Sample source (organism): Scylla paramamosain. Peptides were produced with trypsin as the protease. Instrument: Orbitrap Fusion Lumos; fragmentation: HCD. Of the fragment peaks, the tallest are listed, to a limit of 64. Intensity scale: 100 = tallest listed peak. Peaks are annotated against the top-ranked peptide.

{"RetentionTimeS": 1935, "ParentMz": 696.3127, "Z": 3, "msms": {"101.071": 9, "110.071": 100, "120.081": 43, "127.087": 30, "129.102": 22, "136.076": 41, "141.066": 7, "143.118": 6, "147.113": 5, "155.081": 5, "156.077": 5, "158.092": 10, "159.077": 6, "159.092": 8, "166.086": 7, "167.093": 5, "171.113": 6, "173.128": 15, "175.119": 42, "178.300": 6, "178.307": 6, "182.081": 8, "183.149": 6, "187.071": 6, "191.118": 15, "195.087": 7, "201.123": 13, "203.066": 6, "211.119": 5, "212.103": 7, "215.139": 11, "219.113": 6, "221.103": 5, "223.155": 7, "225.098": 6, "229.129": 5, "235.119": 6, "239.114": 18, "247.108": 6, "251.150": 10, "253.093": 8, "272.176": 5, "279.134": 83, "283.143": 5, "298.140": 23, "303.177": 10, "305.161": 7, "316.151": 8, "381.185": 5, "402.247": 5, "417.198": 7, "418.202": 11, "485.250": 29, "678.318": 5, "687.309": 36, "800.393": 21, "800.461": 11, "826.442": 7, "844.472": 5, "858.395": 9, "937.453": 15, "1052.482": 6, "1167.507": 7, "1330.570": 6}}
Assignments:
- 110.07: imm H
- 120.08: imm F
- 175.12: y1
- 136.08: imm Y
- 687.31: y5
- 485.25: y3
- 298.14: int ISD-H2O
- 800.39: y6
- 239.11: int TH
- 191.12: a2
- 937.45: y7
- 173.13: int IS-CO
- 201.12: int IS
- 158.09: y1-NH3
- 251.15: int HI
- 101.07: imm Q
- 253.09: int DH
- 316.15: int ISD
- 305.16: y2-NH3
- 223.16: int HI-CO
- 1167.51: y9
- 203.07: int SD
- 219.11: b2
- 225.10: int DH-CO
- 1330.57: y10
- 1052.48: y8
- 221.10: int TH-H2O
- 211.12: int TH-CO
Proposed peptides: {"AFTHTAQYDDHISDYFR": "near certain, 99%"}
Modified residues: none; Calculated mass: 2085.9181 Da; Matched intensity: 59%; Protein: Bifunctional purine biosynthesis protein ATIC (O3P69_017433, A0AAW0TWC8); Observed mass: 2085.916 Da; Order not fixed by the main ion series: A1-F2, T3-Q7, S13-D14, Y15-F16